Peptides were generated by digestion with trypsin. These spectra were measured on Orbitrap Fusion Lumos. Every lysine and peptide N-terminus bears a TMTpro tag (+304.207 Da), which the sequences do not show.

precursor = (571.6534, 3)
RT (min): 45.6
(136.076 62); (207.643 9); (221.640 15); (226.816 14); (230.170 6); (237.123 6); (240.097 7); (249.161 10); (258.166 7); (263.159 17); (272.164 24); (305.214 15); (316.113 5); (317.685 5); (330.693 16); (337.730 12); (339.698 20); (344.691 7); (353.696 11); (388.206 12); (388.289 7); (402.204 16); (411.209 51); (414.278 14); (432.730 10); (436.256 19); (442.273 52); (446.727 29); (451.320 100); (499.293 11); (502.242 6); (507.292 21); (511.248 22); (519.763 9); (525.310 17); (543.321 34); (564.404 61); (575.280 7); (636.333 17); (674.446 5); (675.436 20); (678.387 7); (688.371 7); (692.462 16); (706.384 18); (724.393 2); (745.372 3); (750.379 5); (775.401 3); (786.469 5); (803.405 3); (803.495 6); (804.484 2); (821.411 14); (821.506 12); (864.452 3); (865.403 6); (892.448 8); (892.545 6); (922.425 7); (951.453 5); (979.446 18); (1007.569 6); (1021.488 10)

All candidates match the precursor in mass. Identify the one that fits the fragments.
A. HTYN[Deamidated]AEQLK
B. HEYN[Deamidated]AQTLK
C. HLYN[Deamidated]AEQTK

Selected: A, HTYN[Deamidated]AEQLK. Matching b and y ions: 19 for A, 6 for B and 4 for C.

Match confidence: almost certain, 99%
Fragment ions:
451.320,y1
564.404,y2
692.462,y3
821.506,y4
892.545,y5
1007.569,y6
442.273,b1
221.640,b1++
543.321,b2
272.164,b2++
706.384,b3
353.696,b3++
821.411,b4
411.209,b4++
892.448,b5
446.727,b5++
1021.488,b6
511.248,b6++
575.280,b7++
675.436,y3-NH3
803.495,y4-H2O
804.484,y4-NH3
525.310,b2-H2O
263.159,b2-H2O++
688.371,b3-H2O
344.691,b3-H2O++
803.405,b4-H2O
402.204,b4-H2O++
502.242,b6-H2O++
414.278,a1
678.387,a3
864.452,a5
316.113,internal N[Deamidated]AE
136.076,immonium Y
305.214,tag ion